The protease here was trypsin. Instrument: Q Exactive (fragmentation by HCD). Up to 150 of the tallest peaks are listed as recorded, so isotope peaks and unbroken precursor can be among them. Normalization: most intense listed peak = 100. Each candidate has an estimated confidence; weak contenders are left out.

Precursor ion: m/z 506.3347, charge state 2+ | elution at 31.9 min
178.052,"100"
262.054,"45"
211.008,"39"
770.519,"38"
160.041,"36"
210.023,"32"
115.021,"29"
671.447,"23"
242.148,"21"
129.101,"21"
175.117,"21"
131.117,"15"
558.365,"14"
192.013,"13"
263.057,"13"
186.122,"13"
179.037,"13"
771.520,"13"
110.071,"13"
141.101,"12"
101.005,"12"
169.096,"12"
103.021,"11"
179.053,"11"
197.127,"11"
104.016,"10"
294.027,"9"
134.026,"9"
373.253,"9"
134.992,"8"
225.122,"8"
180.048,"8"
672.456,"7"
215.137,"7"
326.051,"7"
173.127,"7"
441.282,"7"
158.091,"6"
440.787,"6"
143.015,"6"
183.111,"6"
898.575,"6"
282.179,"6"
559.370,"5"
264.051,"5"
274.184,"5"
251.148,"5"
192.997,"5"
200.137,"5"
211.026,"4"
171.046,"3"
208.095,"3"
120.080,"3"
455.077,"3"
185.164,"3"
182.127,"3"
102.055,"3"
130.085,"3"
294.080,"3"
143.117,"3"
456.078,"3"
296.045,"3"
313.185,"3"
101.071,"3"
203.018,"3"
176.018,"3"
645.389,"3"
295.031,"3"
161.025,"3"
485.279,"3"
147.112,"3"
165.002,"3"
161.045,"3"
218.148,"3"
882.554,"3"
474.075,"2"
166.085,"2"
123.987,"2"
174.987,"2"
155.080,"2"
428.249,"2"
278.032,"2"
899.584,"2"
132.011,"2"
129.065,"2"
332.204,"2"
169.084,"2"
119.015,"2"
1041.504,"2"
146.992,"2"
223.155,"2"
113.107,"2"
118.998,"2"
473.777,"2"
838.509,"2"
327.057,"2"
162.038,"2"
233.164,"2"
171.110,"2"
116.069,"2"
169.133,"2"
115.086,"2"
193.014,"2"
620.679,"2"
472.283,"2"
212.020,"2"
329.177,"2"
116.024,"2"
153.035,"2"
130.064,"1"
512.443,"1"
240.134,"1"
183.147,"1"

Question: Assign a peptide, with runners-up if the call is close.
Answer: IQVIK[Carbamidomethyl]VVR (confidence 0.90)

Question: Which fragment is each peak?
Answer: 175.117: y1, 274.184: y2, 373.253: y3, 558.365: y4, 671.447: y5, 770.519: y6, 898.575: y7, 242.148: b2, 158.091: y1-17, 441.282: y7-17^2+, 225.122: b2-17, 101.071: imm Q, 559.370: y4 isotope, 672.456: y5 isotope, 771.520: y6 isotope, 899.584: y7 isotope

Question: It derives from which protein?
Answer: Large ribosomal subunit protein bL12 (rplL, P41102), residues 73 to 80.

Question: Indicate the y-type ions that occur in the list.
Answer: y1, y2, y3, y4, y5, y6 and y7.